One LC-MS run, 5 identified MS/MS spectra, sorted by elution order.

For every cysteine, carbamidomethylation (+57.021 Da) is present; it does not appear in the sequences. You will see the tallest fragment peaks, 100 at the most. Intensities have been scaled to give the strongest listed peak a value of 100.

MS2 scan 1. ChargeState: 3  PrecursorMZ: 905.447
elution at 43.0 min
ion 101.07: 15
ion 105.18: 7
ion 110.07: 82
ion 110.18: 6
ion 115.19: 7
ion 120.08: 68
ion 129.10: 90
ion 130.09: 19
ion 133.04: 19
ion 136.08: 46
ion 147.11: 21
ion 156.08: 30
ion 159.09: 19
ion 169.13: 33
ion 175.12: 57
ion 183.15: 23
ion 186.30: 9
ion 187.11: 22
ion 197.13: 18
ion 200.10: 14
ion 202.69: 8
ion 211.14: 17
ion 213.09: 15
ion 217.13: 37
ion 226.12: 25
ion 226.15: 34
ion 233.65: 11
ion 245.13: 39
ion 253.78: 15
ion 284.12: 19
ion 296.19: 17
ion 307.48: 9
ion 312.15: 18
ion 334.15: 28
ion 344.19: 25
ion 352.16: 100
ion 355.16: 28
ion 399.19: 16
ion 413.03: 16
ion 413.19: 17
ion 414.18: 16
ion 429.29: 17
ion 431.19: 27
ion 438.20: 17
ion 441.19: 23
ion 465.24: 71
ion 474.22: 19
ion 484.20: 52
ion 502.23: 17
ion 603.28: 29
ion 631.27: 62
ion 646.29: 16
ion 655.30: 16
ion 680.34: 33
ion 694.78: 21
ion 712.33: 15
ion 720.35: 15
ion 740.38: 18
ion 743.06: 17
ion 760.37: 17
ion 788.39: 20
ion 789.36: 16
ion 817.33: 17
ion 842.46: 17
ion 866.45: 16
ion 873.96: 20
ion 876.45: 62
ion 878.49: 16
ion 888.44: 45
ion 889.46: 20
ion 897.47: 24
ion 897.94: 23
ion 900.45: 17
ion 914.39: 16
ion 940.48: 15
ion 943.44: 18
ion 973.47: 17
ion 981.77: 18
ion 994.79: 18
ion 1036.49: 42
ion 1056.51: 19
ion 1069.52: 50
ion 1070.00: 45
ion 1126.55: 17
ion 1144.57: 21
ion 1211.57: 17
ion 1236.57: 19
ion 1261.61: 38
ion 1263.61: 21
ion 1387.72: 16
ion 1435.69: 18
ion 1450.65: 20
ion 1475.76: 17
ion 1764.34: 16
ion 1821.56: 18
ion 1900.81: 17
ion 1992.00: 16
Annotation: 175.12 [y1 +R], 680.34 [y6], 876.45 [y8 +PV], 1036.49 [y9 +C], 1261.61 [y11 +PK], 1435.69 [y13 +SS], 788.39 [y21³⁺], 352.16 [b3 +VDH], 465.24 [b4 +L], 334.15 [b3-H2O], 187.11 [a2], 312.15 [internal PVD], 414.18 [internal CPVG], 441.19 [internal PVDE], 110.07 [immonium H], 120.08 [immonium F], 133.04 [immonium C(cam)], 136.08 [immonium Y]
Best hit: VDHLLPVDENFSSPKCPVGYLGDR (prob. 90%)
Chemical formula: C120H184N32O38S | Calculated monoisotopic mass: 2713.3170 Da | Explained intensity: 31% | Stretches of unproven order: V1-H3, L5-F11, P14-K15, P17-V18, G19-D23

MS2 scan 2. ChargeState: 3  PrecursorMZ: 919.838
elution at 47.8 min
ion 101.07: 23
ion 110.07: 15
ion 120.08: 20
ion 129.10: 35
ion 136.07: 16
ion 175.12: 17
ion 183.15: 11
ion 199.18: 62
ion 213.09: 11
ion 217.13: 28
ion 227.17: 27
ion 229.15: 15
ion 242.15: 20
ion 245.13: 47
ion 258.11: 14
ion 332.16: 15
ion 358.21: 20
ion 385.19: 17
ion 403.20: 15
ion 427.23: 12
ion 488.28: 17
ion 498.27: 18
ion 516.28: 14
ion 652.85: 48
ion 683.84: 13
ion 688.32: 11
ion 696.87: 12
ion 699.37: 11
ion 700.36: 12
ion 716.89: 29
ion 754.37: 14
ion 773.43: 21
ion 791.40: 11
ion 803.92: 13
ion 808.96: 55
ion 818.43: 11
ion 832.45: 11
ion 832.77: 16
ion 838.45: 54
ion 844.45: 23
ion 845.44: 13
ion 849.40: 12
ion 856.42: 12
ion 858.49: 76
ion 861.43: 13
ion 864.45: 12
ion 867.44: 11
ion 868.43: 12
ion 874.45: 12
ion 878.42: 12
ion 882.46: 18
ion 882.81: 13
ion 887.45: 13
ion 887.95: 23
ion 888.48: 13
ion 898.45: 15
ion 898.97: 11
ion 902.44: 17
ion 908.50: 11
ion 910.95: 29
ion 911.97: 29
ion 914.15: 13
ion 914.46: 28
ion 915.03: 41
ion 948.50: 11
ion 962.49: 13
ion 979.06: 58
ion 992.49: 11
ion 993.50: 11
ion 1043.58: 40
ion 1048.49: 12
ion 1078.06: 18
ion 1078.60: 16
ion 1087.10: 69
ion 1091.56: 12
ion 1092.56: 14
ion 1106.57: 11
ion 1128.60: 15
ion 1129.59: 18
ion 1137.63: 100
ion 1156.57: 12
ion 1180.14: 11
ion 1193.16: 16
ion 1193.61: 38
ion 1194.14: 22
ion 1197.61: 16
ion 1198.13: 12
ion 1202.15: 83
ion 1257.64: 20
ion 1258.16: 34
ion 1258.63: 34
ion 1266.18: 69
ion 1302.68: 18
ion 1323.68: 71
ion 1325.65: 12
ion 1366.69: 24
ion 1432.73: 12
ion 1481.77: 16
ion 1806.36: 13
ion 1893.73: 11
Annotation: 175.12 [y1 +R], 652.85 [y10²⁺], 716.89 [y11²⁺ +K], 773.43 [y12²⁺ +L], 808.96 [y13²⁺ +A], 858.49 [y14²⁺ +V], 915.03 [y15²⁺ +L], 979.06 [y16²⁺ +Q], 1043.58 [y17²⁺ +E], 1087.10 [y18²⁺ +S], 1137.63 [y19²⁺ +T], 1202.15 [y20²⁺ +E], 1266.18 [y21²⁺ +Q], 844.45 [y21³⁺], 227.17 [b2 +LL], 245.13 [y2-NH3], 1078.60 [y18-NH3²⁺], 1128.60 [y19-H2O²⁺], 1193.61 [y20-NH3²⁺], 1257.64 [y21-NH3²⁺], 199.18 [a2], 914.15 [prec-NH3³⁺], 242.15 [internal LQ], 258.11 [internal QE], 498.27 [internal PWIT], 101.07 [immonium Q], 120.08 [immonium F]
Best hit: LLQETSEQLVALKPWITRQNFSR (prob. 99%)
Chemical formula: C124H201N35O36 | Calculated monoisotopic mass: 2756.4973 Da | Explained intensity: 46% | Stretches of unproven order: P14-S22

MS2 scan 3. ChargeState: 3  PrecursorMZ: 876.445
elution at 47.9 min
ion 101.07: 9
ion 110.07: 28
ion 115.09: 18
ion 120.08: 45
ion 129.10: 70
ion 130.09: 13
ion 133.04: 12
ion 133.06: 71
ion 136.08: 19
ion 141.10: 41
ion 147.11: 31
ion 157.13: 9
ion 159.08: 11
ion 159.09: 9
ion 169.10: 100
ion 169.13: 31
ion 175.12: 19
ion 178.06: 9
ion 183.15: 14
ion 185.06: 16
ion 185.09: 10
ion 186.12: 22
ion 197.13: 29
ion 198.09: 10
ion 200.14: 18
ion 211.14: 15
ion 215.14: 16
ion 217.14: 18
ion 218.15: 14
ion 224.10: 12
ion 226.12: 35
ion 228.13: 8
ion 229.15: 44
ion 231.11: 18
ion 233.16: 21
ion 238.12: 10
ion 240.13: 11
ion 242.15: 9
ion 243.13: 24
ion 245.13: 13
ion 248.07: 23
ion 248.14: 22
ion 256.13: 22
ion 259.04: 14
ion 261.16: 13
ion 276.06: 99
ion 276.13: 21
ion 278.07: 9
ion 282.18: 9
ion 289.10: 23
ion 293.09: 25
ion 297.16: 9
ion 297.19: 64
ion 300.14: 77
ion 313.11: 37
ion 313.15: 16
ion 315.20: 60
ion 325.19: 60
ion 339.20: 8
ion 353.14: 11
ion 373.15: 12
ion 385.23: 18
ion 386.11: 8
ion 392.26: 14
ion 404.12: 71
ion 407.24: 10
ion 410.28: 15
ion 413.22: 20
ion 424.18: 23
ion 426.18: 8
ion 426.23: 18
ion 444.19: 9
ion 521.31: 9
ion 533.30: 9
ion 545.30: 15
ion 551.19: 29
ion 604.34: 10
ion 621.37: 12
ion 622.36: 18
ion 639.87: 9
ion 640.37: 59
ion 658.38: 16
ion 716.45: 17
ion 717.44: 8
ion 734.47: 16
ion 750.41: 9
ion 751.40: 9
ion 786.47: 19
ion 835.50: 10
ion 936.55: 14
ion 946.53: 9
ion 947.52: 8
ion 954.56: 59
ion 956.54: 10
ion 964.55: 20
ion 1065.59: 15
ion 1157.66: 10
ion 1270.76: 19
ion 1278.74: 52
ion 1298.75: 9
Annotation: 147.11 [y1 +K], 218.15 [y2 +A], 315.20 [y3 +P], 545.30 [y5 +TE], 658.38 [y6 +L], 786.47 [y7 +K], 954.56 [y9 +PA], 1278.74 [y12 +PVQ], 639.87 [y12²⁺], 276.06 [b2 +DC], 404.12 [b3 +Q], 551.19 [b4 +F], 129.10 [y1-H2O], 130.09 [y1-NH3], 200.14 [y2-H2O], 297.19 [y3-H2O], 426.23 [y4-H2O], 640.37 [y6-H2O], 385.23 [y7-NH3²⁺], 936.55 [y9-H2O], 1065.59 [y10-NH3], 533.30 [y10-NH3²⁺], 386.11 [b3-H2O], 248.07 [a2], 238.12 [internal SPA-H2O], 256.13 [internal SPA], 297.16 [internal QPA], 300.14 [internal PAM], 313.15 [internal GSPA], 325.19 [internal PVQ], 410.28 [internal PAKL], 413.22 [internal PAML], 621.37 [internal PVQPAK], 101.07 [immonium Q], 120.08 [immonium F], 133.04 [immonium C(cam)]
Best hit: DCQFLEGSPAMLPVQPAKLTEPAK (prob. 90%)
Chemical formula: C116H187N29O36S2 | Calculated monoisotopic mass: 2626.3135 Da | Explained intensity: 49% | Stretches of unproven order: D1-C2, L5-L12, P13-Q15, P16-A17, T20-E21

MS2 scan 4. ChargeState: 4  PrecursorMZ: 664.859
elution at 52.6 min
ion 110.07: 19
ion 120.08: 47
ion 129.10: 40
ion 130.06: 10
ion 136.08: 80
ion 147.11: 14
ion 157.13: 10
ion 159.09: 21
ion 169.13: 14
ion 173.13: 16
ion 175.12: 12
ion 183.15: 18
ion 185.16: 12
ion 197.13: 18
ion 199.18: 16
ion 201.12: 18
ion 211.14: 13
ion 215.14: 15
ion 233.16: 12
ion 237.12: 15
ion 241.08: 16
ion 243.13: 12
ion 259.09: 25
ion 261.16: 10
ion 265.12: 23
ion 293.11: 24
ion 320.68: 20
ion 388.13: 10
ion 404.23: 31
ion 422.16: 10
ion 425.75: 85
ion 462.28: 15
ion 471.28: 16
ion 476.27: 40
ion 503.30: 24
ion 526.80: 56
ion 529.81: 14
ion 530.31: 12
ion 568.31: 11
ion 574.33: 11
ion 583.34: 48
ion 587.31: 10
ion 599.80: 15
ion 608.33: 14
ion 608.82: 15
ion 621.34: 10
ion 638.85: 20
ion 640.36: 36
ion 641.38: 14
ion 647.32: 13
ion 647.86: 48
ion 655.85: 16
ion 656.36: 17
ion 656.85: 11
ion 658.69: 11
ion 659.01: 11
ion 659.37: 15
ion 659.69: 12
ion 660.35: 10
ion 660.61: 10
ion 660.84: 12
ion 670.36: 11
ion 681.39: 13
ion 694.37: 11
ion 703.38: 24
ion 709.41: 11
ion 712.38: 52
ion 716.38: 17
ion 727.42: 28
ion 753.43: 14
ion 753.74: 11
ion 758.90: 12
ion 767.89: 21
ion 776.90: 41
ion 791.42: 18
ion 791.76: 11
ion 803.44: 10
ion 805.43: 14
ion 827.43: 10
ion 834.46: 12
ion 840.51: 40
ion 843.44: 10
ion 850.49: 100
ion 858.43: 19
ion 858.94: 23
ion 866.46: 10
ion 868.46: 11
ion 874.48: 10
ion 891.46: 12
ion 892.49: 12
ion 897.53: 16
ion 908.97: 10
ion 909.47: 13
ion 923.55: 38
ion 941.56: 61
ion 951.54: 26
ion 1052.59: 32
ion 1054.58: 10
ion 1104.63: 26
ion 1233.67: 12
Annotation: 175.12 [y1 +R], 404.23 [y4 +AAS], 503.30 [y5 +V], 640.36 [y6 +H], 320.68 [y6²⁺], 753.43 [y7 +L], 850.49 [y8 +P], 425.75 [y8²⁺], 951.54 [y9 +T], 476.27 [y9²⁺], 1052.59 [y10 +T], 526.80 [y10²⁺], 583.34 [y11²⁺ +L], 647.86 [y12²⁺ +E], 712.38 [y13²⁺ +E], 776.90 [y14²⁺ +E], 858.43 [y15²⁺ +Y], 908.97 [y16²⁺ +T], 727.42 [b6], 840.51 [b7 +L], 941.56 [b8 +T], 471.28 [b8²⁺], 1104.63 [b9 +Y], 1233.67 [b10 +E], 574.33 [y11-H2O²⁺], 638.85 [y12-H2O²⁺], 703.38 [y13-H2O²⁺], 767.89 [y14-H2O²⁺], 709.41 [b6-H2O], 923.55 [b8-H2O], 462.28 [b8-H2O²⁺], 608.33 [b10-H2O²⁺], 608.82 [b10-NH3²⁺], 157.13 [a2], 660.35 [prec-H2O⁴⁺], 660.61 [prec-NH3⁴⁺], 173.13 [internal SL-CO], 183.15 [internal PL-CO], 197.13 [internal LT-H2O], 201.12 [internal SL], 211.14 [internal PL], 215.14 [internal LT], 237.12 [internal TY-CO], 241.08 [internal EE-H2O], 243.13 [internal EL], 259.09 [internal EE], 265.12 [internal TY], 293.11 [internal YE], 388.13 [internal EEE], 422.16 [internal YEE], 110.07 [immonium H], 136.08 [immonium Y], 159.09 [immonium W], 858.94 [y15²⁺ iso1], 909.47 [y16²⁺ iso1]
Best hit: ALRLWSLTYEEELTTPLHVAASR (prob. 99%)
Chemical formula: C120H190N32O36 | Calculated monoisotopic mass: 2655.4021 Da | Explained intensity: 70% | Stretches of unproven order: A1-S6, A20-S22

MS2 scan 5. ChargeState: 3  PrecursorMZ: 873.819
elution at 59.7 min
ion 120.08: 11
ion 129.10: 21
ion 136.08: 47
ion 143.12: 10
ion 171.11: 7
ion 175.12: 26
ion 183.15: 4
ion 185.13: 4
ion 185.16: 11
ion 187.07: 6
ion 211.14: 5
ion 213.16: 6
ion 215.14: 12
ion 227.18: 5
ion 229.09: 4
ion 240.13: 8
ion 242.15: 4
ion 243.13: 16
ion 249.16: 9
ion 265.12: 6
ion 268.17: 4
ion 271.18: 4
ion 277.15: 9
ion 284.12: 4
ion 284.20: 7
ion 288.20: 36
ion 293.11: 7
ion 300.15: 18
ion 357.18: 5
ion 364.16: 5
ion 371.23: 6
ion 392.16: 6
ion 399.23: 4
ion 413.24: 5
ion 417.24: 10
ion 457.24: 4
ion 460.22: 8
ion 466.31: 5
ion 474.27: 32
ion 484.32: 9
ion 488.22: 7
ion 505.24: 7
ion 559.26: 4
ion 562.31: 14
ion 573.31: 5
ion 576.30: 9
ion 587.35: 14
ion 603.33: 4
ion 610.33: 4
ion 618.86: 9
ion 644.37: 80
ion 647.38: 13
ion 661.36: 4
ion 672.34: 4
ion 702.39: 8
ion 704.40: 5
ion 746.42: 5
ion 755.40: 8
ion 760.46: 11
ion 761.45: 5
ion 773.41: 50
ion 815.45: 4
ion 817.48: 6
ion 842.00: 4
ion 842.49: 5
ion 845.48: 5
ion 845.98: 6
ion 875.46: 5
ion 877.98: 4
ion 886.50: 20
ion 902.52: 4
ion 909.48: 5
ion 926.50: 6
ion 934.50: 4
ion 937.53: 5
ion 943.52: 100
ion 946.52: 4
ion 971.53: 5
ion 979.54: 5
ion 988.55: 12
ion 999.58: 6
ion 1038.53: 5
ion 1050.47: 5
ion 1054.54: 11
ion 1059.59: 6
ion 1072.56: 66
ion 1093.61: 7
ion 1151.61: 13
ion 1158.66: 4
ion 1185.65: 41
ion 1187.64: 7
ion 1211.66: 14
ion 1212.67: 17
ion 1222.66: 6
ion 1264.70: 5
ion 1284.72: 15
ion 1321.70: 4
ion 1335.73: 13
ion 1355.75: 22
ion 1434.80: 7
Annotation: 175.12 [y1 +R], 288.20 [y2 +L], 417.24 [y3 +E], 474.27 [y4 +G], 587.35 [y5 +L], 644.37 [y6 +G], 773.41 [y7 +E], 886.50 [y8 +L], 943.52 [y9 +G], 1072.56 [y10 +E], 1185.65 [y11 +I], 1284.72 [y12 +V], 1355.75 [y13 +A], 243.13 [b2 +LE], 371.23 [b3 +K], 484.32 [b4 +L], 647.38 [b5 +Y], 760.46 [b6 +L], 817.48 [b7 +G], 988.55 [b9 +GN], 1151.61 [b10 +Y], 576.30 [b10²⁺], 1264.70 [b11 +I], 1335.73 [b12 +A], 1434.80 [b13 +V], 271.18 [y2-NH3], 457.24 [y4-NH3], 755.40 [y7-H2O], 926.50 [y9-NH3], 1054.54 [y10-H2O], 466.31 [b4-H2O], 971.53 [b9-NH3], 979.54 [b18-H2O²⁺], 215.14 [a2], 143.12 [internal LG-CO], 171.11 [internal LG], 185.13 [internal IA], 185.16 [internal VI-CO], 187.07 [internal EG], 213.16 [internal VI], 229.09 [internal GGN], 249.16 [internal LY-CO], 277.15 [internal LY], 284.20 [internal IAV], 300.15 [internal IEG], 357.18 [internal GLEG], 392.16 [internal GGNY], 413.24 [internal AVIE], 136.08 [immonium Y]
Best hit: LEKLYLGGNYIAVIEGLEGLGELR (prob. 99%)
Chemical formula: C120H195N29O36 | Calculated monoisotopic mass: 2618.4320 Da | Explained intensity: 73% | Stretches of unproven order: L1-E2, G8-N9

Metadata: Sample conditions: run type: standard. Precursor fragmentation: HCD. These are synthetic peptides, not a digest.